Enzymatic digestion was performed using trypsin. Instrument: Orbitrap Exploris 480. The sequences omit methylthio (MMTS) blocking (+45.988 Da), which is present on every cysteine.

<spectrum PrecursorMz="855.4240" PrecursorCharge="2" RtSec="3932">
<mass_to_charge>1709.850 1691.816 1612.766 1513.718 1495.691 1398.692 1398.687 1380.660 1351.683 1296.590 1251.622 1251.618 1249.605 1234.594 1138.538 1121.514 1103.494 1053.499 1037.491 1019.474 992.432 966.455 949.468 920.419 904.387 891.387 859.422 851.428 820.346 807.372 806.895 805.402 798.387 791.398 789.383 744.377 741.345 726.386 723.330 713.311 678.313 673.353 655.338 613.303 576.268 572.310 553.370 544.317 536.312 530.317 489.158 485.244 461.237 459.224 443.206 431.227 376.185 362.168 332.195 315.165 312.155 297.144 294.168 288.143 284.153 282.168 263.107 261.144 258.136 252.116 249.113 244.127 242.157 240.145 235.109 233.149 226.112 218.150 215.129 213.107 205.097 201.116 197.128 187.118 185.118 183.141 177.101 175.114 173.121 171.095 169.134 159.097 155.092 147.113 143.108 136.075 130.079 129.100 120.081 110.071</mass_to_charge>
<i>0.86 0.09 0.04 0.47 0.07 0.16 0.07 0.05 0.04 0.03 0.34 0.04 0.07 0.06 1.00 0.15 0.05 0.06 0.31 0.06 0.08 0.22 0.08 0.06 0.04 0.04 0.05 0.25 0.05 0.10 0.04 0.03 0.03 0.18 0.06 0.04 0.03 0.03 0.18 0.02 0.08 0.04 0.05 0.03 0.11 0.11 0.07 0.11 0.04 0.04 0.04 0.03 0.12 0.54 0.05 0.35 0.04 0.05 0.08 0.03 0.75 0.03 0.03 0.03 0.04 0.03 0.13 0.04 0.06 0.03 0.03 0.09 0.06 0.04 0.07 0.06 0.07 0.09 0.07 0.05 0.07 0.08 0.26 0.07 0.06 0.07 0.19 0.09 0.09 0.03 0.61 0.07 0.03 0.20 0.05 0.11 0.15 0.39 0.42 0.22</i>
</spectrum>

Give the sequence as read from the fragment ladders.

Precursor (2+) at m/z 855.4240: neutral mass 1708.833 Da.

y-ion ladder, read starting at the C-terminus, from H2O plus a proton (19.018):
y1 147.113: +128.095 = K
y2 218.150: +71.037 = A
y3 332.195: +114.045 = N
y4 461.237: +129.042 = E
y5 576.268: +115.031 = D
y6 723.330: +147.062 = F
y7 851.428: +128.098 = K
y8 966.455: +115.027 = D
y9 1037.491: +71.036 = A
y10 1138.538: +101.047 = T
y11 1251.622: +113.084 = L/I
y12 1398.692: +147.070 = F
y13 1513.718: +115.026 = D
Gap from the last y ion to MH+: 196.12 = possibly P + V

b ladder (N-terminus first), start = proton (1.007):
b2 197.128: +196.121 = possibly P + V
b3 312.155: +115.027 = D
b4 459.224: +147.069 = F
b5 572.310: +113.086 = L/I
b6 673.353: +101.043 = T
b? 859.422: +186.069 = possibly W, or A + D, or E + G
b? 1249.605: +390.183 = a gap (residues unknown)

Result: <gap 196.121>DFLTADKFDENAK, incomplete where a mass is shown. Each L may be isoleucine.

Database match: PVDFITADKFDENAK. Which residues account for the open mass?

196.121: PV, 196.121 by calculation
Whole peptide: calculated 1708.831 Da, measured 1708.833.

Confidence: high, 99%
Matched peaks: 120.081: imm F, 147.113: y1, 169.134: a2, 197.128: b2, 218.150: y2, 244.127: internal DK, 312.155: b3, 315.165: y3-NH3, 332.195: y3, 376.185: internal DFI, 431.227: a4, 459.224: b4, 461.237: y4, 544.317: a5, 572.310: b5, 576.268: y5, 655.338: b6-H2O, 673.353: b6, 723.330: y6, 726.386: b7-H2O, 798.387: y14-NH3^2+, 806.895: y14^2+, 851.428: y7, 859.422: b8, 966.455: y8, 1019.474: y9-H2O, 1037.491: y9, 1121.514: y10-NH3, 1138.538: y10, 1234.594: y11-NH3, 1249.605: b11, 1251.622: y11, 1398.692: y12, 1495.691: y13-H2O, 1513.718: y13, 1709.850: precursor